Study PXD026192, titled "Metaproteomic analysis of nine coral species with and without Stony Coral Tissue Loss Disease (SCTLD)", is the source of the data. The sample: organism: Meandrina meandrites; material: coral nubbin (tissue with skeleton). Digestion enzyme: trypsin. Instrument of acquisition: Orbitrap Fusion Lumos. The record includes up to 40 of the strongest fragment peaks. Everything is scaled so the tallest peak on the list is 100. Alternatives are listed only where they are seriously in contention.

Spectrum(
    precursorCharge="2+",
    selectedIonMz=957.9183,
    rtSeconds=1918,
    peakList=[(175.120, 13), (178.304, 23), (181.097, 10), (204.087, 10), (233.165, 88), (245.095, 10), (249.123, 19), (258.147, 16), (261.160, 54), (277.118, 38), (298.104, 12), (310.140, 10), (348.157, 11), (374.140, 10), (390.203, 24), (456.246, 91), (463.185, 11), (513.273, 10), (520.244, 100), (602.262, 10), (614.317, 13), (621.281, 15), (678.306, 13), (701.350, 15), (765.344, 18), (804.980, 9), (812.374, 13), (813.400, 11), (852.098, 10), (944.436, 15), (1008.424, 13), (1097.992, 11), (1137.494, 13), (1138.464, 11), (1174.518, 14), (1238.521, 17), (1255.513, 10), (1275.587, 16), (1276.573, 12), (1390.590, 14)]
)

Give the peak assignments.
520.244 = y4 | 678.306 = y6 | 765.344 = y7 | 1008.424 = y9 | 1238.521 = y11 | 261.160 = b2 | 390.203 = b3 | 258.147 = y2-H2O | 456.246 = y4-CH4SO | 614.317 = y6-CH4SO | 701.350 = y7-CH4SO | 944.436 = y9-CH4SO | 1174.518 = y11-CH4SO | 1390.590 = y13-CH4SO | 233.165 = a2 | 245.095 = internal PM(+15.99) | 249.123 = internal FE-CO | 277.118 = internal FE | 348.157 = internal FEA | 374.140 = internal PM(+15.99)E | 463.185 = internal FEAD

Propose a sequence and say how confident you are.
IFEADTTEDQSGTPM(+15.99)EK
Confidence: 99%

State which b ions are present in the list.
b2 and b3.

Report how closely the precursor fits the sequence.
With a calculated m/z of 957.9173, the error comes to +1.0 ppm.

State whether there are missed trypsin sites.
Missed cleavages: none.

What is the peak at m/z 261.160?
m/z 261.160: b2, the first 2 residues (IF), charge 1+.